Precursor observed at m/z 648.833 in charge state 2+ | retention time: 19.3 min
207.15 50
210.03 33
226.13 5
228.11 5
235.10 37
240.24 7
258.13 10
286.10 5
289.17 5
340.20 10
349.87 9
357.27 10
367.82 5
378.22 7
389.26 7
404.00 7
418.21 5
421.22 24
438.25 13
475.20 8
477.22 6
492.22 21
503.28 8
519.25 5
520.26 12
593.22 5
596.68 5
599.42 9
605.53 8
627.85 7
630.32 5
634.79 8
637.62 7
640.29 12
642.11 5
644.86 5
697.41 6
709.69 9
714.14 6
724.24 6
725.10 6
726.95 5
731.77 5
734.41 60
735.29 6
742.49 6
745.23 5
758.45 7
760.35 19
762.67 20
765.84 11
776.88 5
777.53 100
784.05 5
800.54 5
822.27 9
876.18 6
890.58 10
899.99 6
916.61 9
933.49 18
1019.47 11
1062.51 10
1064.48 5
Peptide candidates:
1. AYEGVPAK(carb)YQK, medium, 80%
Ions assigned: 207.15 = a2 | 235.10 = b2 | 258.13 = y2-NH3 | 389.26 = y6^2+ | 421.22 = b4 | 438.25 = y3 | 492.22 = a5 | 520.26 = b5 | 760.35 = y6-NH3 | 777.53 = y6 | 933.49 = y8 | 1062.51 = y9

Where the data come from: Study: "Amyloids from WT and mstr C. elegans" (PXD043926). Biological source: Caenorhabditis elegans. Conditions of this sample: strain: N2; genotype: wild type; material: whole worms; time: young adult; extract: amyloid enrichment (water-recovered, NaCl-precipitated insoluble fraction). The peptides come from proteins digested with trypsin. How were the spectra acquired? On Orbitrap Fusion Lumos, using HCD. MS2 resolution: low (0.5 m/z tolerance).